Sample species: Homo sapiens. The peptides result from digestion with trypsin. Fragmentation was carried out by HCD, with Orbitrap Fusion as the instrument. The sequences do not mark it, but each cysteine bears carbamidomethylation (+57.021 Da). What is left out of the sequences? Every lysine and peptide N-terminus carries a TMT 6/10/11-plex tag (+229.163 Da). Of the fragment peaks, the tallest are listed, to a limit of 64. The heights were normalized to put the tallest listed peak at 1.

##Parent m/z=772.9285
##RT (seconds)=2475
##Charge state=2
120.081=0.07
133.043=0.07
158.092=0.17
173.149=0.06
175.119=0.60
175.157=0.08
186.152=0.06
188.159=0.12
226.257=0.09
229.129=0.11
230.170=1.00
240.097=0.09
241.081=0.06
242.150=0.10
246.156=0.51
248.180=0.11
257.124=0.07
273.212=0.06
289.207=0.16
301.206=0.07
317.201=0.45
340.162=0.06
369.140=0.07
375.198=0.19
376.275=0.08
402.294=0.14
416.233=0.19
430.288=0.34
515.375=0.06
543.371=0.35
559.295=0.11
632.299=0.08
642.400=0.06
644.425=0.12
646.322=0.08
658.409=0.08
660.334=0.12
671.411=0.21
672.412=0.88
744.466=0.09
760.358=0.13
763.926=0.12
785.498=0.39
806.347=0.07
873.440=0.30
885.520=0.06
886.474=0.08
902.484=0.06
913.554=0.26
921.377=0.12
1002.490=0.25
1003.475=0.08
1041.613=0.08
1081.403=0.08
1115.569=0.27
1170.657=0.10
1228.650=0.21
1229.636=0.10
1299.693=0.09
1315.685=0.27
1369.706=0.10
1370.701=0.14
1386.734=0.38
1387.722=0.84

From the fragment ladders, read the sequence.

A precursor at m/z 772.9285 with charge 2+ means a neutral mass of 1543.842 Da.

y-ion ladder, read starting at the C-terminus, from H2O plus a proton (19.018):
y1 175.119: +156.101 = R
y2 246.156: +71.037 = A
y3 375.198: +129.042 = E
y5 632.299: +257.101 = a mass that would fit A + W, or C(+57.02) + P, or E + Q
y6 760.358: +128.059 = Q
y7 873.440: +113.082 = L/I
y8 1002.490: +129.050 = E
y9 1115.569: +113.079 = L/I
y10 1228.650: +113.081 = L/I
Delta (MH+ - last y): 316.20 = S with the terminal +229.16

For the b series, read from the N-terminus and start from a proton (1.007):
b1 317.201: +316.194 = S with the terminal +229.16
b2 430.288: +113.087 = L/I
b3 543.371: +113.083 = L/I
b4 672.412: +129.041 = E
b5 785.498: +113.086 = L/I
b6 913.554: +128.056 = Q
b7 1041.613: +128.059 = Q
b8 1170.657: +129.044 = E
b9 1299.693: +129.036 = E
End of the b ladder to MH+ - H2O: 227.15 = a mass that would fit A + R, or L/I + N, or Q + V

The sequence assigned to this spectrum is SLLEIQQEEAR, and its computed mass is 1543.841 Da. Caveat: nothing in these steps tells L from I.

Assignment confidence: 0.99
Peak identities: y(1)-NH3 at 158.092; y(1) at 175.119; y(2)-NH3 at 229.129; tag ion at 230.170; internal-IQ at 242.150; y(2) at 246.156; internal-QQ at 257.124; a(1) at 289.207; b(1) at 317.201; y(3) at 375.198; a(2) at 402.294; b(2) at 430.288; a(3) at 515.375; b(3) at 543.371; y(5) at 632.299; b(4) at 672.412; y(6) at 760.358; precursor-H2O++ at 763.926; b(5) at 785.498; y(7) at 873.440; b(6) at 913.554; y(8) at 1002.490; b(7) at 1041.613; y(9) at 1115.569; b(8) at 1170.657; y(10) at 1228.650; b(9) at 1299.693